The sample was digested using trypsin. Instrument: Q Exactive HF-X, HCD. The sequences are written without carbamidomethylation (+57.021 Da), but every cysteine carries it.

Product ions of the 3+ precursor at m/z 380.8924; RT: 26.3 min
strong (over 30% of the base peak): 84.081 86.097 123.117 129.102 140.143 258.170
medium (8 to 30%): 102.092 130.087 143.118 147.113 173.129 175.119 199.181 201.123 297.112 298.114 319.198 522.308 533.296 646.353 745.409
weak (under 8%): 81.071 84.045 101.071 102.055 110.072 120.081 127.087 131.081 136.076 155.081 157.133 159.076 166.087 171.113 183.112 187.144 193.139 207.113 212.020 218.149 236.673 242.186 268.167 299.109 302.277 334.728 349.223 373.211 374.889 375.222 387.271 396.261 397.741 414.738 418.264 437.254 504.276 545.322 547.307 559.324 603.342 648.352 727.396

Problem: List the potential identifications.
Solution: PGLKPTEVTAK (secure, 99%)

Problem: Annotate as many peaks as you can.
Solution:
* 84.045 = immonium E-H2O
* 84.081 = immonium K-NH3
* 86.097 = immonium L/I
* 102.055 = immonium E
* 127.087 = a2+
* 129.102 = y1-H2O+
* 130.087 = y1-NH3+
* 147.113 = y1+
* 155.081 = b2+
* 201.123 = y2-NH3+
* 218.149 = y2+
* 268.167 = b3+
* 319.198 = y3+
* 373.211 = y7++
* 374.889 = p-H2O+++
* 375.222 = p-NH3+++
* 396.261 = b4+
* 418.264 = y4+
* 437.254 = y8++
* 522.308 = y10++
* 547.307 = y5+
* 648.352 = y6+
* 727.396 = y7-H2O+
* 745.409 = y7+

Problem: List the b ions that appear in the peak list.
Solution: b2, b3 and b4.

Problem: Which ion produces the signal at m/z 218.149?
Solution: m/z 218.149 represents y2+, namely the last 2 residues (AK), charge 1+.

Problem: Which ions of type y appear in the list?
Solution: y1, y2, y3, y4, y5, y6, y7, y8 and y10.

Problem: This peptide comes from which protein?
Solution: Similar to DEK oncogene (DNA binding) (Esi_0042_0039, D7G0W0), residues 170 to 180.